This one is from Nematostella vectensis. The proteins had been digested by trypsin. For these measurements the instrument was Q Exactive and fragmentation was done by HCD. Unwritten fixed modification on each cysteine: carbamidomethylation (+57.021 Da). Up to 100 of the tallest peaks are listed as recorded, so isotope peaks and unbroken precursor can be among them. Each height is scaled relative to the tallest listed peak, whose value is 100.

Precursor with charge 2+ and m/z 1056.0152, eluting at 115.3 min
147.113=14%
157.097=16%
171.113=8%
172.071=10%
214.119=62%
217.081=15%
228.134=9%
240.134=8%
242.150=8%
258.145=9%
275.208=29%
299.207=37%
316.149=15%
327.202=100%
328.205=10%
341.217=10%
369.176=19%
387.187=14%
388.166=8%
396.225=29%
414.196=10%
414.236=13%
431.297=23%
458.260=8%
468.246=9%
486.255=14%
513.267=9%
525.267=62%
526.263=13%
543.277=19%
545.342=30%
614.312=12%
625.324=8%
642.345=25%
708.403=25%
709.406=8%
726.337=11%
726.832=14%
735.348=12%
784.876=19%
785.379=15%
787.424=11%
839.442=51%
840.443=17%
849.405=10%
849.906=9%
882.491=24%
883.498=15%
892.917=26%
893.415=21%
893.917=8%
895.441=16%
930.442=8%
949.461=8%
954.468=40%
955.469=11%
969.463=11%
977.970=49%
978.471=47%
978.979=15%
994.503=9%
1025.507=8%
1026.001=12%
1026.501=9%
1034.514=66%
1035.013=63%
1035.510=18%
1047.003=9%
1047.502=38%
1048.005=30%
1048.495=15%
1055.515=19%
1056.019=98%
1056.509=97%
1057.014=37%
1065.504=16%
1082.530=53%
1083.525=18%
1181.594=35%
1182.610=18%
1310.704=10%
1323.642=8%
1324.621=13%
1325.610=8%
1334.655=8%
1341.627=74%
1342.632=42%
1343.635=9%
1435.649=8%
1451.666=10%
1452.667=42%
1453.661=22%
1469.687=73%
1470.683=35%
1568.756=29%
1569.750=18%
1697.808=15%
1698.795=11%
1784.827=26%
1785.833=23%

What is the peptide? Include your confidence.
(carb)-LGLSEVQCVQDMYNGVKK
Chance of being right: 90%
Not ruled out: none

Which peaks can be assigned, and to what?
147.113: y(1)
157.097: b(1)
171.113: int(GL)
172.071: int(NG)
214.119: b(2)
217.081: int(SE)
228.134: int(VQ)
240.134: int(GLS-18)
258.145: int(GLS)
275.208: y(2)
299.207: a(3)
316.149: int(SEV)
327.202: b(3)
328.205: b(3) M+1
387.187: int(GLSE)
388.166: int(VQC)
396.225: b(4)-18
414.236: b(4)
431.297: y(4)
525.267: b(5)-18
543.277: b(5)
545.342: y(5)
642.345: b(6)
708.403: y(6)
709.406: y(6) M+1
726.337: y(12)-18^2+
726.832: y(12)-17^2+
735.348: y(12)^2+
784.876: y(13)^2+
785.379: y(13)^2+ M+1
839.442: y(7)
840.443: y(7) M+1
849.405: y(14)^2+
849.906: y(14)^2+ M+1
892.917: y(15)^2+
893.415: y(15)^2+ M+1
893.917: y(15)^2+ M+2
930.442: b(8)
949.461: y(16)^2+
954.468: y(8)
955.469: y(8) M+1
969.463: y(17)-17^2+
977.970: y(17)^2+
978.471: y(17)^2+ M+1
978.979: y(17)^2+ M+2
1047.003: precursor-18^2+
1047.502: precursor-17^2+
1048.005: precursor-17^2+ M+1
1056.019: precursor^2+
1065.504: y(9)-17
1082.530: y(9)
1083.525: y(9) M+1
1181.594: y(10)
1341.627: y(11)
1342.632: y(11) M+1
1343.635: y(11) M+2
1451.666: y(12)-18
1452.667: y(12)-17
1453.661: y(12)-17 M+1
1469.687: y(12)
1470.683: y(12) M+1
1568.756: y(13)
1569.750: y(13) M+1
1697.808: y(14)
1784.827: y(15)
1785.833: y(15) M+1

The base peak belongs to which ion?
The ion at m/z 327.202 is b(3), corresponding to the first 3 residues (LGL), charge 1+.

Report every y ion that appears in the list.
y1, y2, y4, y5, y6, y7, y8, y9, y10, y11, y12, y13, y14, y15, y16 and y17.

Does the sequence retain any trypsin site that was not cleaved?
The enzyme failed to cut after K17, giving a count of 1.

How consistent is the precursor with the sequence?
Taking 1056.0166 as the calculated m/z, the error equals -1.4 ppm.